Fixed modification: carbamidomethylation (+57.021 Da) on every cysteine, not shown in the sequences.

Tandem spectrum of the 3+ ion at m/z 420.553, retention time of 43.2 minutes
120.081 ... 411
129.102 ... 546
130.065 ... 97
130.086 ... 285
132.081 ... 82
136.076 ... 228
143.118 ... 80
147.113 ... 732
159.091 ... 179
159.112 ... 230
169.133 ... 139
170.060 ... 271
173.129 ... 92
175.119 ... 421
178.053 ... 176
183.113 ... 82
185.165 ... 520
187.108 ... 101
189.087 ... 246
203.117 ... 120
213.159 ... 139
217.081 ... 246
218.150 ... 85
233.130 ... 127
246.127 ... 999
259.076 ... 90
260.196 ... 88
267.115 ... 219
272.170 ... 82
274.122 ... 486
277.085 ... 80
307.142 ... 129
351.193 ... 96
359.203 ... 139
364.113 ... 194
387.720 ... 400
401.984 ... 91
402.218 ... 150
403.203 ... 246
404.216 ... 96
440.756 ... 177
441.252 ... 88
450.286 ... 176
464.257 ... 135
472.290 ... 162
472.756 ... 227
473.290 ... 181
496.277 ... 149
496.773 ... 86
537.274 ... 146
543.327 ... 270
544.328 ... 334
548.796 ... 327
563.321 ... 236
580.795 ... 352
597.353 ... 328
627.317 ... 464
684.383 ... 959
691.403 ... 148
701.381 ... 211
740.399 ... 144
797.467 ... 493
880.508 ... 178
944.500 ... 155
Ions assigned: 175.12 y1, 450.29 y3, 597.35 y4, 684.38 y5, 797.47 y6, 944.50 y7, 472.76 y7²⁺, 537.27 y8²⁺, 580.80 y9²⁺, 187.11 b2, 880.51 y7-CH4SO, 440.76 y7-CH4SO²⁺, 548.80 y9-CH4SO²⁺, 159.11 a2, 120.08 immonium F
Matches:
1. VSEM[+15.9949]ISFFKR, near certain
Modifications: oxidation on M4
Chemical formula: C57H90N14O16S
Monoisotopic mass: 1258.6380 Da
Cleavages seen: 8 of 9
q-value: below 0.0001
Species: Dicentrarchus labrax
Observed mass: 1258.637 Da

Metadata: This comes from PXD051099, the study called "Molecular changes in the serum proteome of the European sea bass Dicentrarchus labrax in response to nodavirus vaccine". Species sampled: Dicentrarchus labrax. Recorded for this sample: material: blood serum. For digestion, trypsin was used. The instrument was Orbitrap Exploris 480.